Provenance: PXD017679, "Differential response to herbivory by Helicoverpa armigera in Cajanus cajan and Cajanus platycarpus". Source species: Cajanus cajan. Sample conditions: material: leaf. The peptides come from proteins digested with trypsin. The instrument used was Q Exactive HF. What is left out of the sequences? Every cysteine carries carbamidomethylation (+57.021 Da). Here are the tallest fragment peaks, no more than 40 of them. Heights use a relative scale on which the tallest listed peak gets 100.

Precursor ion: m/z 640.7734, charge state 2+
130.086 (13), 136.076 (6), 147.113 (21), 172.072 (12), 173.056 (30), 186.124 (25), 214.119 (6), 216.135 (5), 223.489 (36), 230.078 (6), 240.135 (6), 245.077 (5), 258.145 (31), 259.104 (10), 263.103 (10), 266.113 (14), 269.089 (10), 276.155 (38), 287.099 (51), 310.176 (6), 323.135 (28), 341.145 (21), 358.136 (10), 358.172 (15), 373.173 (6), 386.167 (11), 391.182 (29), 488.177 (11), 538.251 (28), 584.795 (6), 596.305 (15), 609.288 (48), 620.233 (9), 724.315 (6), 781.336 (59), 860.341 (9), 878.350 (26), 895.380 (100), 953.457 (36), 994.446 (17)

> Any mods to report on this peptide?
None to report.

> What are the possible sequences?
{"GDNVNGDAFDEK": "99%"}

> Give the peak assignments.
895.38 y8, 781.34 y7, 287.10 b3, 609.29 y5, 276.16 y2, 258.15 y2-H2O, 173.06 b2, 391.18 y3, 538.25 y4, 878.35 y8-NH3, 186.12 internal NV-CO, 147.11 y1, 994.45 y9, 358.17 a4, 130.09 y1-NH3, 172.07 internal NG, 386.17 b4, 269.09 b3-H2O, 259.10 a3, 263.10 internal FD, 358.14 internal NGDA, 230.08 internal DN, 373.17 y3-H2O, 724.32 y6, 214.12 internal NV, 245.08 internal DE

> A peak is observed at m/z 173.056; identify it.
Identity of m/z 173.056: b2 - the first 2 residues (GD), charge 1+.

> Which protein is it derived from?
Phospho-2-dehydro-3-deoxyheptonate aldolase (KK1_005187, A0A151U000), residues 44 to 55.

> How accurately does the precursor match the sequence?
+0.4 ppm, based on a calculated m/z of 640.7731.